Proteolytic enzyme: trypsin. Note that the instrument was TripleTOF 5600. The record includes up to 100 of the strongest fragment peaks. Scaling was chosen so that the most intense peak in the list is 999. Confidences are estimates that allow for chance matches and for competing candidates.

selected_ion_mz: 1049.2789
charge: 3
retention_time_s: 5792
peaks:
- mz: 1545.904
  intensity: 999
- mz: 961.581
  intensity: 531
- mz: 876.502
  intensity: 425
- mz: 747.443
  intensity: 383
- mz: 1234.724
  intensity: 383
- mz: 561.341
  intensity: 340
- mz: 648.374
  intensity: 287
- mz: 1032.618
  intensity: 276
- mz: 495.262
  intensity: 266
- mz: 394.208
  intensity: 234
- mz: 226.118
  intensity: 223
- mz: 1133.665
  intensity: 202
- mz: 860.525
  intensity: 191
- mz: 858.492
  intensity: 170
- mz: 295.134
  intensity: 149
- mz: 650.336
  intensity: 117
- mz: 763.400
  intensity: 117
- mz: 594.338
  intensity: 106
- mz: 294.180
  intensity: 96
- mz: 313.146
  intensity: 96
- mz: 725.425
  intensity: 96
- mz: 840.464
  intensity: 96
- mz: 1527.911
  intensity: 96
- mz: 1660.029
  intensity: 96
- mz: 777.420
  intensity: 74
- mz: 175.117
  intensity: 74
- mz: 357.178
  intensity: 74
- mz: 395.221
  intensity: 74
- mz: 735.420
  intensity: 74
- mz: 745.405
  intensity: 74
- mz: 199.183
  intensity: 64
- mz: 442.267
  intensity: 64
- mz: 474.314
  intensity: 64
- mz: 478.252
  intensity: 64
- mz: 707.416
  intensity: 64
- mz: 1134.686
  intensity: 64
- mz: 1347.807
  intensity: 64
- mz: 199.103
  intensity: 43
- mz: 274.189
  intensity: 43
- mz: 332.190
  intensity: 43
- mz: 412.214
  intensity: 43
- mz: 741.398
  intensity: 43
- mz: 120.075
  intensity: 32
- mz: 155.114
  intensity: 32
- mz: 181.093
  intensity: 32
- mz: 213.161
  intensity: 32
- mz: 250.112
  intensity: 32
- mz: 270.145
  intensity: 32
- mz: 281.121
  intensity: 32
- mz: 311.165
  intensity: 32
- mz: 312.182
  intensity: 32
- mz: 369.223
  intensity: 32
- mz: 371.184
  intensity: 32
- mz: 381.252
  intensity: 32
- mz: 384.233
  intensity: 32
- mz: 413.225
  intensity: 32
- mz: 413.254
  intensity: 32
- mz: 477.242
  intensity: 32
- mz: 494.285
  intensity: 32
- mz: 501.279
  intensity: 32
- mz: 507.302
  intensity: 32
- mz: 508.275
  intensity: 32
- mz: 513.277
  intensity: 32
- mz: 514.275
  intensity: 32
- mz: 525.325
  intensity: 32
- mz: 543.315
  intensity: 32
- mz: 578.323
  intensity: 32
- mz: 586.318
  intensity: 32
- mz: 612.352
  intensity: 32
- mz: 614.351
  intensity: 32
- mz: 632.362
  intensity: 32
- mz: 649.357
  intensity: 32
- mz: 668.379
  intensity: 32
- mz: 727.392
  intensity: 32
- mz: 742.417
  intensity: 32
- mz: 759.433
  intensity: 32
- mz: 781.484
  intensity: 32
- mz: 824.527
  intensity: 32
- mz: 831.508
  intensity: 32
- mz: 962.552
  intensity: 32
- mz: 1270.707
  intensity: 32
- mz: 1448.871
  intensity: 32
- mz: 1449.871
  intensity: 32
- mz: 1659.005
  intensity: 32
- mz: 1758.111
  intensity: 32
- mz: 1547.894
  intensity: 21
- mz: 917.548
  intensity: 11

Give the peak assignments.
y1 175.117; a2 199.183; VL internal 213.161; PQ internal 226.118; y2 274.189; b5 442.267; y4 474.314; b6 543.315; y5 561.341; b7 614.351; y6 648.374; y7 747.443; b8 777.420; b9-H2O 858.492; y8 860.525; b9 876.502; y9 961.581; y10 1032.618; y11 1133.665; y12 1234.724; y13 1347.807; y14 1448.871; y14 isotope 1449.871; y15-H2O 1527.911; y15 1545.904; y16 1659.005

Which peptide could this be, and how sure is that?
LLAGSTAYVPQSVTVLPTITTATLVSSTVVR - 0.99

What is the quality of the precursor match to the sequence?
Calc. m/z 1049.2621, error +16.0 ppm.